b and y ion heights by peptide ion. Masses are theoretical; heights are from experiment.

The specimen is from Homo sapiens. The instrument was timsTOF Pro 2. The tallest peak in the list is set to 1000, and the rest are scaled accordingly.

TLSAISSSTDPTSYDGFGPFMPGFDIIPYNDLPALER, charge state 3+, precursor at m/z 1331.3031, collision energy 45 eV
915.475, 1000 = y16++
304.162, 882 = y2
1300.690, 706 = y11
1103.056, 699 = y19++
1131.567, 640 = y20++
594.306, 632 = y10++
848.436, 456 = b9
585.336, 441 = y5
373.208, 434 = b4
838.438, 412 = y14++
927.489, 397 = y8
813.446, 360 = y7
1187.605, 331 = y10
963.463, 287 = b10

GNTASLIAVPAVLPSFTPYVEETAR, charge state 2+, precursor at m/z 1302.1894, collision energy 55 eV
827.462, 1000 = b9
544.273, 707 = b6
924.515, 669 = b10
657.357, 542 = b7
1207.704, 522 = b13
995.552, 490 = b11
728.394, 478 = b8
1396.674, 478 = y12
605.289, 401 = y5
1212.589, 388 = y10
1509.758, 312 = y13
1094.620, 153 = b12

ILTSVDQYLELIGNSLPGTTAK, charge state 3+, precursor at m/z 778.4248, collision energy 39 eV
945.500, 1000 = y10
574.320, 926 = y6
888.479, 443 = y9
529.796, 312 = y11++
920.472, 279 = b8
774.436, 271 = y8
687.404, 241 = y7
514.324, 207 = b5
586.338, 203 = y12++
328.223, 202 = b3
319.198, 198 = y3
477.267, 179 = y5
473.254, 166 = y10++
1162.599, 164 = b10
415.255, 150 = b4
1033.556, 136 = b9
650.859, 131 = y13++
629.350, 119 = b6
1058.584, 119 = y11
757.409, 103 = b7
910.475, 103 = y17++
1171.668, 102 = y12
420.245, 84 = y4
1275.683, 81 = b11
1300.711, 62 = y13
852.962, 38 = y16++
1413.795, 19 = y14

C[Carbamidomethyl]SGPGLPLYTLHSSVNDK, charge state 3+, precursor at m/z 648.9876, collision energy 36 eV
687.357, 1000 = y12++
305.091, 947 = b3
786.374, 759 = y7
649.315, 735 = y6
820.936, 718 = y15++
849.446, 688 = y16++
638.830, 612 = y11++
393.691, 606 = y7++
743.899, 606 = y13++
248.070, 600 = b2
450.233, 594 = y8++
376.183, 512 = y3
648.824, 500 = b12++
475.251, 453 = y4
582.288, 453 = y10++
402.144, 424 = b4
562.283, 412 = y5
572.250, 376 = b6
459.166, 371 = b5
1000.506, 371 = y9
1163.569, 347 = y10
1276.653, 265 = y11
899.458, 253 = y8
1373.706, 224 = y12
782.387, 135 = b8

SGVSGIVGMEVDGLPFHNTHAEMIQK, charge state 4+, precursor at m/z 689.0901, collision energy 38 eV
648.339, 1000 = y5
1077.509, 897 = y19++
1127.043, 897 = y20++
856.435, 773 = y7
783.398, 763 = y13++
949.459, 649 = b19++
726.856, 577 = y12++
917.440, 557 = b10
657.357, 443 = b8

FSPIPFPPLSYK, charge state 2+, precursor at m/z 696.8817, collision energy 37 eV
704.398, 1000 = y6
948.519, 976 = y8
542.297, 178 = b5
332.160, 170 = b3
607.345, 140 = y5
445.245, 108 = b4
510.292, 105 = y4
310.176, 103 = y2
1158.656, 103 = y10
883.471, 102 = b8
235.108, 90 = b2
1246.651, 82 = b11
851.466, 80 = y7
1061.603, 68 = y9
1245.688, 64 = y11
689.366, 59 = b6
397.208, 30 = y3

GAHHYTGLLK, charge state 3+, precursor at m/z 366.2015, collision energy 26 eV
260.197, 1000 = y2
531.350, 1000 = y5
667.295, 1000 = b6
403.184, 978 = b4
334.151, 922 = b6++
266.125, 656 = b3
430.302, 533 = y4
724.316, 478 = b7
837.400, 456 = b8

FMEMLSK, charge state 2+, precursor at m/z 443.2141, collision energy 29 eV
607.312, 1000 = y5
738.352, 928 = y6
347.229, 550 = y3
478.269, 531 = y4
279.116, 247 = b2
408.159, 203 = b3
234.145, 182 = y2
539.199, 152 = b4
652.283, 85 = b5

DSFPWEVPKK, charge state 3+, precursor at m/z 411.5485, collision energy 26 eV
442.255, 1000 = y7++
471.329, 992 = y4
883.504, 805 = y7
786.451, 754 = y6
600.372, 500 = y5
372.261, 305 = y3

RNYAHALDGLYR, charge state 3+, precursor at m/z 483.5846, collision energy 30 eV
505.252, 1000 = b4
357.178, 509 = b6++
508.288, 433 = y4
736.399, 396 = y6
472.751, 295 = y8++
413.720, 267 = b7++
623.315, 263 = y5
321.659, 235 = b5++
451.266, 217 = y3
713.348, 214 = b6
271.151, 205 = b2
434.215, 189 = b3
642.311, 175 = b5
508.270, 164 = y9++
499.744, 147 = b9++
338.182, 136 = y2
944.495, 134 = y8
807.436, 85 = y7
556.286, 23 = b10++

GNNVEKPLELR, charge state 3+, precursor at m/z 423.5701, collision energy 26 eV
627.382, 1000 = y5
549.319, 329 = y9++
884.520, 307 = y7
492.298, 281 = y8++
530.330, 265 = y4
755.477, 226 = y6
378.242, 194 = y6++
288.203, 172 = y2
385.183, 166 = b4
314.195, 144 = y5++
417.246, 18 = y3

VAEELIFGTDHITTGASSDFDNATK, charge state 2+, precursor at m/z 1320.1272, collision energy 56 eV
1314.581, 1000 = y13
960.504, 701 = b9
433.241, 670 = y4
802.435, 629 = b7
810.363, 557 = y7
655.366, 495 = b6
1325.674, 93 = b12

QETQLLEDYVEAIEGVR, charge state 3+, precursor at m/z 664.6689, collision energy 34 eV
600.299, 1000 = b5
644.373, 732 = y6
773.415, 532 = y7
957.452, 465 = b8
872.484, 375 = y8
331.209, 365 = y3
1120.516, 329 = b9
460.251, 324 = y4
518.277, 311 = y9++
359.156, 272 = b3
1219.584, 262 = b10
1035.547, 247 = y9
713.383, 221 = b6
842.425, 221 = b7
573.336, 203 = y5
487.215, 159 = b4
753.396, 146 = y13++
1150.574, 141 = y10
1279.616, 59 = y11
258.108, 23 = b2

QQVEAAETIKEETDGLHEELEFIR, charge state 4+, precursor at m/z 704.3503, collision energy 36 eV
922.955, 1000 = y15++
858.907, 789 = y14++
621.828, 721 = y10++
815.384, 708 = b15++
794.386, 694 = y13++
1130.061, 687 = y19++
857.400, 680 = b8
435.271, 673 = y3
627.310, 673 = b6
1030.021, 667 = y17++
356.193, 653 = b3
288.203, 592 = y2
1227.622, 585 = b11
564.314, 578 = y4
679.341, 571 = y11++
536.775, 564 = y8++
614.314, 558 = b11++
970.484, 538 = b9
556.273, 531 = b5
935.483, 531 = y7
1094.542, 510 = y18++
678.836, 490 = b12++
756.352, 435 = b7
1356.664, 422 = b12
979.497, 395 = y16++
1357.675, 381 = y11
806.441, 367 = y6
1279.635, 354 = y22++
1069.498, 306 = b19++
1072.542, 306 = y8
485.235, 286 = b4
729.865, 272 = y12++
677.398, 197 = y5